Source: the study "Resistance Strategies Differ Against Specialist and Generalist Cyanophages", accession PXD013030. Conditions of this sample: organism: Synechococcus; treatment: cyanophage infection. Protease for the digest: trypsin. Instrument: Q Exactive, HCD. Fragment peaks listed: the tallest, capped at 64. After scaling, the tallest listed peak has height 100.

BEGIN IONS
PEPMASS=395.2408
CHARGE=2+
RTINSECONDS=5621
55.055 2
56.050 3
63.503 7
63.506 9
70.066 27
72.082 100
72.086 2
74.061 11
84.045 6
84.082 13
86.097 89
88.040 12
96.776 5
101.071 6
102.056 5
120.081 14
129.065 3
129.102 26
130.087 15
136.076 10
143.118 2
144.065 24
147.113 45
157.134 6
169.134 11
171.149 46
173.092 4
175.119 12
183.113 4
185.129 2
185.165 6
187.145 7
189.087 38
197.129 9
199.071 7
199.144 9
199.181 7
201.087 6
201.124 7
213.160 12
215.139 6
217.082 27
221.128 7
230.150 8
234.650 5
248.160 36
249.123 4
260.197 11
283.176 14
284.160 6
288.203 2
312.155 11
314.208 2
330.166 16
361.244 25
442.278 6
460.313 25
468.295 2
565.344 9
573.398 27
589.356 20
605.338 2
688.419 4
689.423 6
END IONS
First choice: TDLVTIK [99%]
Monoisotopic mass: 788.4644 Da
Explained intensity: 61%
Cleavages seen: 6 of 6
Neutral mass: 788.467 Da
Order not fixed by the main ion series: none
Fragment assignments: 147.113 is y1, 260.197 is y2, 361.244 is y3, 460.313 is y4, 573.398 is y5, 688.419 is y6, 217.082 is b2, 330.166 is b3, 129.102 is y1-H2O, 130.087 is y1-NH3, 199.071 is b2-H2O, 312.155 is b3-H2O, 74.061 is a1, 189.087 is a2, 183.113 is internal-VT-H2O, 185.165 is internal-LV-CO, 187.145 is internal-TI-CO, 197.129 is internal-TI-H2O, 201.124 is internal-VT, 213.160 is internal-LV, 215.139 is internal-TI, 314.208 is internal-LVT, 72.082 is imm V, 84.082 is imm K-NH3, 86.097 is imm L/I, 88.040 is imm D